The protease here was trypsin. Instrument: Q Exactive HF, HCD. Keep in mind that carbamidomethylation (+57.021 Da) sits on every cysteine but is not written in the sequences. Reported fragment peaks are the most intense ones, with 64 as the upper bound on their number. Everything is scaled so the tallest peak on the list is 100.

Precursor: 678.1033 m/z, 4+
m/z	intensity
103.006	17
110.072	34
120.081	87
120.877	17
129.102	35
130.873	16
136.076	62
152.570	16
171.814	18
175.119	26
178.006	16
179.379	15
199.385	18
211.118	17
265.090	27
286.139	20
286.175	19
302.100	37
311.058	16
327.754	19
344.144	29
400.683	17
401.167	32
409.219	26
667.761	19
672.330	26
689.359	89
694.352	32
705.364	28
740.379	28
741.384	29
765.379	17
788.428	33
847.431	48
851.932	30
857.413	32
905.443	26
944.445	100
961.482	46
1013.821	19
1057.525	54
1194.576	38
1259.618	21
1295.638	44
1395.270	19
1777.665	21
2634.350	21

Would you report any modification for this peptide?
No, none.

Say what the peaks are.
110.072 [imm. H], 120.081 [imm. F], 136.076 [imm. Y], 175.119 [y1], 286.139 [int(DVA)], 286.175 [int(AIT)], 344.144 [int(LDD)], 401.167 [int(DDVA)], 409.219 [y3], 672.330 [b6-NH3], 689.359 [b6], 694.352 [y6], 740.379 [y13++], 788.428 [b7], 847.431 [y15++], 857.413 [y7], 944.445 [y8], 961.482 [y17++], 1057.525 [y9], 1194.576 [y10], 1259.618 [b23-NH3++], 1295.638 [y11]

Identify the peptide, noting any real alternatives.
  AKDFNIVLDDVAITHLSYGVEFSR (99%)

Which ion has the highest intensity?
m/z 944.445: y8, the last 8 residues (SYGVEFSR), charge 1+.

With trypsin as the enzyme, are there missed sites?
Number missed: 1, directly after K2.

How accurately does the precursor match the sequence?
Referenced to the computed m/z of 678.1025, the error is +1.1 ppm.